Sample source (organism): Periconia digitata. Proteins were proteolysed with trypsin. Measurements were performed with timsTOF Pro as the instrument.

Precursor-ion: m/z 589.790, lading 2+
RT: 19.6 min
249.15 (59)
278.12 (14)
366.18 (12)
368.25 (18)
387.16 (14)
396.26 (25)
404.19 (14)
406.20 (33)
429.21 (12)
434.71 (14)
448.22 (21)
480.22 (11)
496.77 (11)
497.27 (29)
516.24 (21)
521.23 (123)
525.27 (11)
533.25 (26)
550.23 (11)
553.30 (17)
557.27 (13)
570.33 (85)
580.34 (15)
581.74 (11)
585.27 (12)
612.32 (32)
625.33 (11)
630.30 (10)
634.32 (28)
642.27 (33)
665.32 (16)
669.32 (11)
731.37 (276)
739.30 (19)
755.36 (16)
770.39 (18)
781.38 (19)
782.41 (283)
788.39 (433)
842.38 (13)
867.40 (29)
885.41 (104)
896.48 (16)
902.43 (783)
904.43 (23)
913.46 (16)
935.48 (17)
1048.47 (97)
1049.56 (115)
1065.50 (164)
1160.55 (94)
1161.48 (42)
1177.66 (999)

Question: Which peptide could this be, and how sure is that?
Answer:
  LYNGPIDC(+57.02)VK, probability 99%

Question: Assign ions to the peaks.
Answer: 902.43 = y8 | 788.39 = y7 | 731.37 = y6 | 1065.50 = y9 | 521.23 = y4 | 885.41 = y8-NH3 | 1048.47 = y9-NH3 | 249.15 = a2 | 406.20 = y3 | 634.32 = y5 | 533.25 = y9^2+ | 448.22 = b4 | 770.39 = y7-H2O | 755.36 = b7-H2O | 366.18 = y6^2+

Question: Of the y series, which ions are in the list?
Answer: y3, y4, y5, y6, y7, y8 and y9.

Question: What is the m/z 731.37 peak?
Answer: The m/z 731.37 peak is y6, meaning the last 6 residues (PIDCVK), charge 1+.

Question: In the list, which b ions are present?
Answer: b4.